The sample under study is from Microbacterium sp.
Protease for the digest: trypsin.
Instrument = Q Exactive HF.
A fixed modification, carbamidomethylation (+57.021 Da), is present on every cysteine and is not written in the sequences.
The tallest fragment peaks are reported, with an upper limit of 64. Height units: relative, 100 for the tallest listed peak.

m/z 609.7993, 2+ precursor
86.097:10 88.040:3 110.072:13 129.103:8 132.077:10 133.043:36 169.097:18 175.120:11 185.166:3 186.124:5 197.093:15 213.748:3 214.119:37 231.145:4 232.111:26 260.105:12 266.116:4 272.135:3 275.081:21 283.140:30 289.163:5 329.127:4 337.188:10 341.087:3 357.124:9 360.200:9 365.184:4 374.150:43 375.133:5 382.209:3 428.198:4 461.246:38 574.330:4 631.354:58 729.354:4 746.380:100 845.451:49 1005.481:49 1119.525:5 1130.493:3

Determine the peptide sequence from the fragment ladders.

For the precursor at m/z 609.7993 in charge state 2+, the neutral mass is 1217.584 Da.

y ions, from the C-terminus, starting at water plus a proton (19.018):
y1 175.120: +156.102 = R
y2 289.163: +114.043 = N
y3 360.200: +71.037 = A
y4 461.246: +101.046 = T
y5 574.330: +113.084 = L/I
y6 631.354: +57.024 = G
y7 746.380: +115.026 = D
y8 845.451: +99.071 = V
y9 1005.481: +160.030 = C(+57.02)
y10 1119.525: +114.044 = N
Step from the last y ion to MH+: 99.07 = V

b series (read from the N-terminus; start 1.007, a proton):
b2 214.119: +213.112 = a gap consistent with G + R, or N + V
b3 374.150: +160.031 = C(+57.02)

Matched peptide: VNCVDGITANR. Calculated mass: 1217.582 Da. Telling L from I takes more than these masses.

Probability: 0.99
Ion assignments: 86.097: Imm-L/I; 88.040: Imm-D; 133.043: Imm-C(cam); 175.120: y1; 186.124: a2; 197.093: b2-NH3; 214.119: b2; 232.111: int. CV-CO; 260.105: int. CV; 272.135: y2-NH3; 275.081: int. NC; 289.163: y2; 357.124: b3-NH3; 360.200: y3; 365.184: y7-NH3^2; 374.150: b3; 375.133: int. CVD; 461.246: y4; 574.330: y5; 631.354: y6; 729.354: y7-NH3; 746.380: y7; 845.451: y8; 1005.481: y9; 1119.525: y10